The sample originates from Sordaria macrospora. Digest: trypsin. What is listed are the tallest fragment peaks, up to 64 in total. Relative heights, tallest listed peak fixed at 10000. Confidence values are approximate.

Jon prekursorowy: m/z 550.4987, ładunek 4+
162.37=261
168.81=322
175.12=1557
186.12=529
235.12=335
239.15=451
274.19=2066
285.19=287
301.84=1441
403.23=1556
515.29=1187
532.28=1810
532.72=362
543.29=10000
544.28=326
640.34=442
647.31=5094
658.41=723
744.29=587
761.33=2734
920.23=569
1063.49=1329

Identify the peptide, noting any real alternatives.
1) IRSGEPHDDKGDMNDEEVR	almost certain, 99%

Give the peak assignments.
mz,ion
543.29,b5
647.31,y5
761.33,y6
274.19,y2
532.28,y4
175.12,y1
403.23,y3
186.12,internal-KG
640.34,b6
532.72,y9++
235.12,internal-PH

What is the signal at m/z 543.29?
The peak at m/z 543.29 is b5: the first 5 residues (IRSGE), charge 1+.

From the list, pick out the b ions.
b5 and b6.

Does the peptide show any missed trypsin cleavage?
Missed sites: 2, after R2 and K10.

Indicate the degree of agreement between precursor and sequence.
Theoretical m/z = 550.4987, thus error = -0.1 ppm.